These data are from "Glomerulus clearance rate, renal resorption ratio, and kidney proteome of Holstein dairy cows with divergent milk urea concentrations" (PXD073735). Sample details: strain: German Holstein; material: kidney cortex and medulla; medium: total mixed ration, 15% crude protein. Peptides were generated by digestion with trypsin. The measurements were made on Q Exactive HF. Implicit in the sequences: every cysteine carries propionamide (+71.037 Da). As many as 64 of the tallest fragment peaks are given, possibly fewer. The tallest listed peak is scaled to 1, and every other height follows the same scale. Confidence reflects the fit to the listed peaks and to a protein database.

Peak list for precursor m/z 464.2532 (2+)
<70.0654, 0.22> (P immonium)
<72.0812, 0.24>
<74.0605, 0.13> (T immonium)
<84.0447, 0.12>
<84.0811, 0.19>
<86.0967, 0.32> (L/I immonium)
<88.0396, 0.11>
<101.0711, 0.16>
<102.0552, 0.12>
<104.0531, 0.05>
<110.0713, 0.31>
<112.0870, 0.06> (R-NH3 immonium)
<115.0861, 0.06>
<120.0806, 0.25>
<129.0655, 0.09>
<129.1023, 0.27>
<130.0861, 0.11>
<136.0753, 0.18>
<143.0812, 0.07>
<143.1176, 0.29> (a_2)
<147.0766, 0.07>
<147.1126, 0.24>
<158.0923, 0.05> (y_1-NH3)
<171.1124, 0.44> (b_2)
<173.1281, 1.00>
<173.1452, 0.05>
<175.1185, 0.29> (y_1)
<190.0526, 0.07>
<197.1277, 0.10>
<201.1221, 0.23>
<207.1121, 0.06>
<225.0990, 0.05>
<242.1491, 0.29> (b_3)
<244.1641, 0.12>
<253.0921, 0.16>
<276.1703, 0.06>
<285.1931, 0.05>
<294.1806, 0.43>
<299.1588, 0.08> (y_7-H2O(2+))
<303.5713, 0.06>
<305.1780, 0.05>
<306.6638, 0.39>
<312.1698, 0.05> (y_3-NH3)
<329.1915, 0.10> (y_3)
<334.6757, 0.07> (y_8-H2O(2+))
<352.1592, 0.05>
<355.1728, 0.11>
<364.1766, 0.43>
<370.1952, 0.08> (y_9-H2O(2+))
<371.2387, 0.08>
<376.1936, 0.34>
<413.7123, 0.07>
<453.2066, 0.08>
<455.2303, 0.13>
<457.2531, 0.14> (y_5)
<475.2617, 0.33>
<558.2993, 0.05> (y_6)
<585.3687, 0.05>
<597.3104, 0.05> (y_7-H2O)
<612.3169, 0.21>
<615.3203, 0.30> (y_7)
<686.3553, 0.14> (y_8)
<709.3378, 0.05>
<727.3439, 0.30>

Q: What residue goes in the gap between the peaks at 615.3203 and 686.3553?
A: The residue mass of alanine (A) is 71.0371, which matches the gap of 71.0350.

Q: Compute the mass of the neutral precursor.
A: It comes to 926.492 Da, via (m/z − 1.00728) × 2.

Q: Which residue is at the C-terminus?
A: Arginine (R).

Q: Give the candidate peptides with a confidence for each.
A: GLAAGTGAPGR
How sure: near certain, 99%
Also possible: none close

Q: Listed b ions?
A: b2 and b3.